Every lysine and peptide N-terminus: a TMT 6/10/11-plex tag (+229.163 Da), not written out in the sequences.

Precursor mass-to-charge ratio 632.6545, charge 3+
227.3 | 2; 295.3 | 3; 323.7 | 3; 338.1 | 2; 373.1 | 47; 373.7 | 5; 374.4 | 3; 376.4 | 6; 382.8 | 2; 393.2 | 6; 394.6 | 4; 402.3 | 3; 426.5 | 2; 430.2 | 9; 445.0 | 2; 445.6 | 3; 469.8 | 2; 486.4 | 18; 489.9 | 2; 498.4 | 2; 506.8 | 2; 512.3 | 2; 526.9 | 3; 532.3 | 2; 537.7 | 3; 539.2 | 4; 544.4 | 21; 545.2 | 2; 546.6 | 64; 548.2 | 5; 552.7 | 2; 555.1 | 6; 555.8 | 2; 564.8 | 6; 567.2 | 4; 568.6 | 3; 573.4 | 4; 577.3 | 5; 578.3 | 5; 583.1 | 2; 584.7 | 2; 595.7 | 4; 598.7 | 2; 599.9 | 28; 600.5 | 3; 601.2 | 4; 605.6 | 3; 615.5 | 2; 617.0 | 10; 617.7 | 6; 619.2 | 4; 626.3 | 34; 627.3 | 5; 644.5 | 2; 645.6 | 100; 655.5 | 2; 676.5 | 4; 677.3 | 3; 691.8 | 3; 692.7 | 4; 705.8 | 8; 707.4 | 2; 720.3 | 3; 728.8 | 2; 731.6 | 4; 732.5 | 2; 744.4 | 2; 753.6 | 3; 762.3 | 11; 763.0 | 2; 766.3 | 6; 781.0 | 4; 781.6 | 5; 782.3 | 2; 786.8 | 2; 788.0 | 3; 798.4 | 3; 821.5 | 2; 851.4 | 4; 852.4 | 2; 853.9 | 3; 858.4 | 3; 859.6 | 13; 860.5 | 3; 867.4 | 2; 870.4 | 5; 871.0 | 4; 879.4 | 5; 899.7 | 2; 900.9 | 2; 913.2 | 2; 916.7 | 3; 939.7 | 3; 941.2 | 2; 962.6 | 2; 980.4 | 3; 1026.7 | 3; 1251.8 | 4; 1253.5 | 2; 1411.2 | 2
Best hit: SQVTPQS(ph)PEFIPTR
Confidence: 0.99
Modified residues: phosphorylation on S7
Molecular formula: C78[13C]4H132N20[15N]O28P
Calculated mass: 1894.9393 Da
Error: +1.3 ppm
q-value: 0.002
Fragment annotation: 645.6 b4, 373.1 y3, 626.3 y10²⁺, 599.9 precursor-H3PO4³⁺, 544.4 b3, 486.4 y4, 859.6 y7, 430.2 y7²⁺, 705.8 b10²⁺, 1251.8 y10, 1026.7 y8, 860.5 y7+i

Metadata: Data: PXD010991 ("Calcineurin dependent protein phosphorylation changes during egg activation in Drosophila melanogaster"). This one is from Drosophila melanogaster. The digest was prepared with trypsin. For these measurements the instrument was Orbitrap Fusion. Fragment m/z values are accurate only to about 0.5.